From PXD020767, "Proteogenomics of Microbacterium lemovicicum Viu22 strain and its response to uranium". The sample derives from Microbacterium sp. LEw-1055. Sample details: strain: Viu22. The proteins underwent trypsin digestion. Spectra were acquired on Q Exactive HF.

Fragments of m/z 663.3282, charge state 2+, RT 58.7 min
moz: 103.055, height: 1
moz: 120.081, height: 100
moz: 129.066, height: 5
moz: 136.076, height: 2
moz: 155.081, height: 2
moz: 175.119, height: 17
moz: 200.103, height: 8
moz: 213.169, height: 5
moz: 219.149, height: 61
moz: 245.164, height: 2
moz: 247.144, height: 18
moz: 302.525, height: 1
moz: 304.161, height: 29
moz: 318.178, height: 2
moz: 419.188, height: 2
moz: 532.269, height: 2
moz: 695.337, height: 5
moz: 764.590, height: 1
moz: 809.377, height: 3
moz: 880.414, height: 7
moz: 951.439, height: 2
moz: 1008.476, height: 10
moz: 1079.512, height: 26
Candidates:
  FVAGAANYLDER | near certain, 99%
Theoretical neutral mass: 1324.6412 Da
Intensity explained: 95%
Observed mass: 1324.642 Da
Stretches of unproven order: F1-V2, G4-A5
Peak assignments: 120.081 imm F, 129.066 internal-AG, 136.076 imm Y, 175.119 y1, 200.103 internal-AGA, 219.149 a2, 247.144 b2, 304.161 y2, 318.178 b3, 419.188 y3, 532.269 y4, 695.337 y5, 809.377 y6, 880.414 y7, 1008.476 y9, 1079.512 y10